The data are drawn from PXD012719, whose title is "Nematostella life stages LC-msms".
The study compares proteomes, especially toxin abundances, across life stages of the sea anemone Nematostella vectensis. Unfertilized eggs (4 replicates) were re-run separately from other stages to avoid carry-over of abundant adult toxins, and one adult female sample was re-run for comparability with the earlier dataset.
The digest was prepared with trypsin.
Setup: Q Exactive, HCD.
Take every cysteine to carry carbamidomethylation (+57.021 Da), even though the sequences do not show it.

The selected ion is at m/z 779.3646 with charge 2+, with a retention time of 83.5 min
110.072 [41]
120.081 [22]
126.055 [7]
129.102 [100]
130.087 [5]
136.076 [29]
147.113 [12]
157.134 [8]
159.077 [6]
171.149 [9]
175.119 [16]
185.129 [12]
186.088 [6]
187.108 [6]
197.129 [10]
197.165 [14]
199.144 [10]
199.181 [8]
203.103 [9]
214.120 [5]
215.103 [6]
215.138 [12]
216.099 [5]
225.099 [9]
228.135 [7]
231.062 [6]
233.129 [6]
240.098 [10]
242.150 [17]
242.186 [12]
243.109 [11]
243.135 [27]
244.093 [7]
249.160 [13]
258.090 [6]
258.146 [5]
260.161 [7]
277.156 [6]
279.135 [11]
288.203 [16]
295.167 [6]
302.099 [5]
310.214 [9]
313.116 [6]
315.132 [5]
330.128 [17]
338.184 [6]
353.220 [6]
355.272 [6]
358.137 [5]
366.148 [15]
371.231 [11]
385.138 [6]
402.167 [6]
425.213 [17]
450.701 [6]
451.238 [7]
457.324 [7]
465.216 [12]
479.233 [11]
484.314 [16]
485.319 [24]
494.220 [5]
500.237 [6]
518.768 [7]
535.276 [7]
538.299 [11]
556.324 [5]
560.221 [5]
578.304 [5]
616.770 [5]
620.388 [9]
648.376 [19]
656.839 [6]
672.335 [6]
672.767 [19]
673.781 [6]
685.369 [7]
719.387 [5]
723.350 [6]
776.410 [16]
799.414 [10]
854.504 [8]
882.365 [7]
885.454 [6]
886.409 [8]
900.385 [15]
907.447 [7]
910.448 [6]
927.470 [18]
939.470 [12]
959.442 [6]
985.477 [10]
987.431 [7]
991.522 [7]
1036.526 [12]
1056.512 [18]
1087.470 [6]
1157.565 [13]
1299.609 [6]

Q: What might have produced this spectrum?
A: {"VDDATEQNFLSYR": 0.99}

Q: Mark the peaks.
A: y1 = 175.119; y2 = 338.184; y3 = 425.213; y4 = 538.299; y5 = 685.369; y6 = 799.414; y7 = 927.470; y8 = 1056.512; y9 = 1157.565; b2 = 215.103; b3 = 330.128; y7-NH3 = 910.448; a2 = 187.108; imm F = 120.081; imm Y = 136.076